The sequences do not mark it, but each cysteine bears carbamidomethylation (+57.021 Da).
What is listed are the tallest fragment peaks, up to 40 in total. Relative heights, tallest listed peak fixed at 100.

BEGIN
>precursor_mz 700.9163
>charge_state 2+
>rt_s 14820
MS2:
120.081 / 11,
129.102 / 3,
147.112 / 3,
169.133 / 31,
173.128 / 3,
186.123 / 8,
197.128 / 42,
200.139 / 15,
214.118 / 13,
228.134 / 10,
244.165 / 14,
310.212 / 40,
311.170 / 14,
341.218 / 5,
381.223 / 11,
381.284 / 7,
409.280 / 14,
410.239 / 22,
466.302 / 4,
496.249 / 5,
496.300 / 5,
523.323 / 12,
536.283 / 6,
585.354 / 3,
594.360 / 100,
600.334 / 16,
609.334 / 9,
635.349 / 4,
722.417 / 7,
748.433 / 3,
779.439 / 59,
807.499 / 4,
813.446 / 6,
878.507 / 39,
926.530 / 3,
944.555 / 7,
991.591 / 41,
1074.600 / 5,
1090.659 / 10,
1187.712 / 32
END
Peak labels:
- 129.102: y1-H2O
- 147.112: y1
- 169.133: internal-PV-CO
- 186.123: a2
- 197.128: internal-PV
- 214.118: b2
- 244.165: y2
- 310.212: internal-IPV
- 311.170: b3
- 381.223: y3
- 409.280: internal-PVLV
- 410.239: b4
- 466.302: internal-PVLVG
- 496.249: y4
- 496.300: y9(2+)
- 523.323: b5
- 585.354: y11-H2O(2+)
- 594.360: y11(2+)
- 609.334: y5
- 722.417: y6
- 779.439: y7
- 878.507: y8
- 991.591: y9
- 1090.659: y10
- 1187.712: y11
Sequences that fit: {"[Carbamyl]-GIPVLVGLLDHPK": "secure, 99%"}
Molecular formula: C65H109N17O17
Calculated monoisotopic mass: 1399.8187 Da
Precursor mass error: -0.5 ppm
Source protein: Catenin delta-1 (CTNND1, O60716)
Location: 409-421
Organism: Homo sapiens

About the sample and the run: The biological material was derived from Homo sapiens. Experimental condition: material: cell line; strain: 59M. enzyme=trypsin. Fragmentation was carried out by HCD.